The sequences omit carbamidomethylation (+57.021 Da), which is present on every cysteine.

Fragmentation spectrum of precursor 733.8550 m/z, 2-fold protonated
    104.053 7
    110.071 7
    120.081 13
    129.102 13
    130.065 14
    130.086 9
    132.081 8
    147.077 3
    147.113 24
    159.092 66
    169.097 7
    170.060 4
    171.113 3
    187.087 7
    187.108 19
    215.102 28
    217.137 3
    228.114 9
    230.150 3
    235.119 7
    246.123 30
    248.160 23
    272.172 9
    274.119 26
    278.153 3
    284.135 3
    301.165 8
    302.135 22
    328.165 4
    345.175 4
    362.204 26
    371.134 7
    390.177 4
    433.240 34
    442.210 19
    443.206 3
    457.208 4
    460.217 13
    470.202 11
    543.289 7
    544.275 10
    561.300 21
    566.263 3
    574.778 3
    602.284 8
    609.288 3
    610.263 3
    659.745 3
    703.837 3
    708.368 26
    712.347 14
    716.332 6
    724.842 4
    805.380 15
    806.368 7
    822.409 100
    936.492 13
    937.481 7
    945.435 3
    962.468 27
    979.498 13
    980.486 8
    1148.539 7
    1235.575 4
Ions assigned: {"y1": 147.11, "y2": 248.16, "y3": 362.20, "y4": 433.24, "y5": 561.30, "y6": 708.37, "y7": 822.41, "y8": 979.50, "b2": 215.10, "b3": 302.14, "y1-18": 129.10, "y1-17": 130.09, "y2-18": 230.15, "y3-17": 345.18, "y5-18": 543.29, "y5-17": 544.28, "y7-17": 805.38, "y8-17": 962.47, "y9-17": 1148.54, "y9-17(2+)": 574.78, "y10-17": 1235.58, "b4-18": 470.20, "a2": 187.11, "p-18(2+)": 724.84, "internal SW-28": 246.12, "internal SW": 274.12, "internal NFQ": 390.18, "imm. F": 120.08, "imm. W": 159.09}
Sequences that fit:
1) VDSWR(cit)NFQANTK, 99%
Mods: citrullination on R5 | Formula: C64H95N19O21 | Theoretical neutral mass: 1465.6950 Da | Mass error: +0.3 ppm | Share of listed intensity explained: 72% | Bonds covered: 10 of 11 | From protein: DnaJ homolog subfamily C member 8 (DNAJC8, O75937) | Residues: 220-231 | Order taken from the database: V1-D2

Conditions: The sample was taken from Homo sapiens. Recorded for this sample: material: peripheral blood mononuclear cell nuclear extract; treatment: none (nuclear proteome); extract: nuclear extract, FASP digest; method: label-free, SAX fractionation; fraction: SAX pH 8. Protease used: trypsin. Fragmentation method: HCD.